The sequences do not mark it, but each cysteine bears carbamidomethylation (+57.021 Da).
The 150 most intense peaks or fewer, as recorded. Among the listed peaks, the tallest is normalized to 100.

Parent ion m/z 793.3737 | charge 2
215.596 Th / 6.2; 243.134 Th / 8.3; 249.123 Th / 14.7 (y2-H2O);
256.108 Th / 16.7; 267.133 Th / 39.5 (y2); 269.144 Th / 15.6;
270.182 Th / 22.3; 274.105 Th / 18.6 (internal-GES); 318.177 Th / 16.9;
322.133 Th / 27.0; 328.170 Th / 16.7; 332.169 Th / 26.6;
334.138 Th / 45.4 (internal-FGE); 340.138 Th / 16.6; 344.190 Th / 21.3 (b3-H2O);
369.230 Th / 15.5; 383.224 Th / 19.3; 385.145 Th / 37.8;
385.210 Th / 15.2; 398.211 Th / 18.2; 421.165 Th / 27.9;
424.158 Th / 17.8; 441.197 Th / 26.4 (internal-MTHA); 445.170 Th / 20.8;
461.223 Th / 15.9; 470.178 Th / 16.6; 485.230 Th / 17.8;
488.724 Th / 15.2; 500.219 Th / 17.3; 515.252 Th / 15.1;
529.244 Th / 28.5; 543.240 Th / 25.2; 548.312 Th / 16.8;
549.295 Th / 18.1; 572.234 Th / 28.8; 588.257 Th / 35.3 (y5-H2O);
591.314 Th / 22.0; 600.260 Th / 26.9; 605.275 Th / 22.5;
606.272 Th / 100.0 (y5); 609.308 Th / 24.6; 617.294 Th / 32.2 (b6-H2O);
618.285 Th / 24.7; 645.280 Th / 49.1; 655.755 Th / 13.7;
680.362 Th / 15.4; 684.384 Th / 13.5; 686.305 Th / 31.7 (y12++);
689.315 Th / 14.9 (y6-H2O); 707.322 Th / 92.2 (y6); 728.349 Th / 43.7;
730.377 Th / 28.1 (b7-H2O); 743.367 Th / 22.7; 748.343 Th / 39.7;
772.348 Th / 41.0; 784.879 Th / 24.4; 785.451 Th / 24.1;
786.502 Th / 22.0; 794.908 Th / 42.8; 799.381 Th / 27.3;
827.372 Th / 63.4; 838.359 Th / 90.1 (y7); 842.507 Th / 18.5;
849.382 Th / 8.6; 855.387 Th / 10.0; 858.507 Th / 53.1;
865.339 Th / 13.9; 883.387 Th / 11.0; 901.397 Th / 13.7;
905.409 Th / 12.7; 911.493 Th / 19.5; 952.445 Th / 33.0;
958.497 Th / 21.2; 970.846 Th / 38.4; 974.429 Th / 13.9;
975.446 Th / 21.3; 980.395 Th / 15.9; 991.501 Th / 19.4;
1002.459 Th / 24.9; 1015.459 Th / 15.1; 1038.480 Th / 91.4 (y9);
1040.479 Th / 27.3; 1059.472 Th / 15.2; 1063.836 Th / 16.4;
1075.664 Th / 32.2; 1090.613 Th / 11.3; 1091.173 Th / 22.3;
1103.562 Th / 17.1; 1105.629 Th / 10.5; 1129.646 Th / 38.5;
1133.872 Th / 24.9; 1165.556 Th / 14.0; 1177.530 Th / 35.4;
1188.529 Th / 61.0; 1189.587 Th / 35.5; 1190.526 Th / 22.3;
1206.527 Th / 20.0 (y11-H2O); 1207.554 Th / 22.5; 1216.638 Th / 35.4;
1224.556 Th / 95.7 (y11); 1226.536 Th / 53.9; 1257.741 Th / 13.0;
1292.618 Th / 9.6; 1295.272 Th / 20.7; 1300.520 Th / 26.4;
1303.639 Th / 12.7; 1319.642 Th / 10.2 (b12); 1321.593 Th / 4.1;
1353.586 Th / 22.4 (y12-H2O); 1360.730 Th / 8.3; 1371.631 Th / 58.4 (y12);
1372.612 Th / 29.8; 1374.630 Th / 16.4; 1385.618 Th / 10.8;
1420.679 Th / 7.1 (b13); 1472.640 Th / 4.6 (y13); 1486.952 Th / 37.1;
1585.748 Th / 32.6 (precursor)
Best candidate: LTFGESLMTHAMTF 99%
Modified residues: none; Elemental formula: C71H108N16O21S2; Intensity explained: 30%; Cleavages seen: 9 of 13; Taxon: Homo sapiens; Residues whose order the peaks leave open: G4-E5, S6-L7, H10-M12

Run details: Material from Homo sapiens was analysed. Protease: trypsin. Tandem mass spectra were obtained on timsTOF Pro. Where isotope peaks gave a fragment's charge, it was converted to its singly charged m/z.